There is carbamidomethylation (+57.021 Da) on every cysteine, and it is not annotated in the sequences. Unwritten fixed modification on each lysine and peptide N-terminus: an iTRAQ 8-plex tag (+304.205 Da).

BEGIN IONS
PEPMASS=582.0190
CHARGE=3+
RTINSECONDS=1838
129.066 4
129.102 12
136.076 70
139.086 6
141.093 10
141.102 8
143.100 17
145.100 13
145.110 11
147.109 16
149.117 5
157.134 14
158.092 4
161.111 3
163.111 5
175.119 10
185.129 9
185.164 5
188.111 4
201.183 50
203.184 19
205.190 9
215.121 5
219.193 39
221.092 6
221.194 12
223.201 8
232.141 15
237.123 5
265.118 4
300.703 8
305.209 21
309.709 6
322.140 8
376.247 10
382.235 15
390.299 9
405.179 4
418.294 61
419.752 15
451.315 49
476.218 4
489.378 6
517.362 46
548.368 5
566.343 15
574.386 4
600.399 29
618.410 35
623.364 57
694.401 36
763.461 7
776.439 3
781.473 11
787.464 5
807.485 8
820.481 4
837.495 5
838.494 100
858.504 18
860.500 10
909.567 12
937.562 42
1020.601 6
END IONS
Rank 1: LVTYGVLAGDK
Chance of being right: 99%
Modified residues: only the fixed ones | Formula: C66[13C]14H134N18[15N]2O22 | Theoretical neutral mass: 1743.0392 Da | Precursor error: -2.3 ppm | Share of listed intensity explained: 62% | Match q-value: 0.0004 | From protein: Allophycocyanin-B (apcD, B0JUJ7) | Residues: 91-101 | Taxon: Microcystis aeruginosa | Neutral mass: 1743.035 Da | Residues whose order the peaks leave open: none
Explained peaks:
* 451.315 = y1
* 566.343 = y2
* 623.364 = y3
* 694.401 = y4
* 807.485 = y5
* 418.294 = b1
* 517.362 = b2
* 618.410 = b3
* 781.473 = b4
* 838.494 = b5
* 937.562 = b6
* 600.399 = b3-H2O
* 763.461 = b4-H2O
* 820.481 = b5-H2O
* 390.299 = a1
* 909.567 = a6
* 129.066 = int AG
* 157.134 = int LA-CO
* 185.129 = int LA
* 221.092 = int YG
* 237.123 = int TY-CO
* 265.118 = int TY
* 322.140 = int TYG
* 136.076 = Imm-Y
* 305.209 = cleaved tag

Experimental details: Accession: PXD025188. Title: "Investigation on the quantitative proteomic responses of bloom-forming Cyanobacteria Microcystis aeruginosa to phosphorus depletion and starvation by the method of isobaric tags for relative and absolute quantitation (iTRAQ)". The sample originates from Microcystis aeruginosa. Sample conditions: strain: FACHB-905; material: cells; medium: BG-11 with varied phosphorus; time: 7 days; mixed conditions: phosphorus 5.4 mg/L (2 replicates), 0.054 mg/L (3 replicates), 0 mg/L (3 replicates); fraction: SCX fraction 5. Enzymatic digestion was performed using trypsin. Precursors were fragmented using HCD; instrument: Q Exactive HF.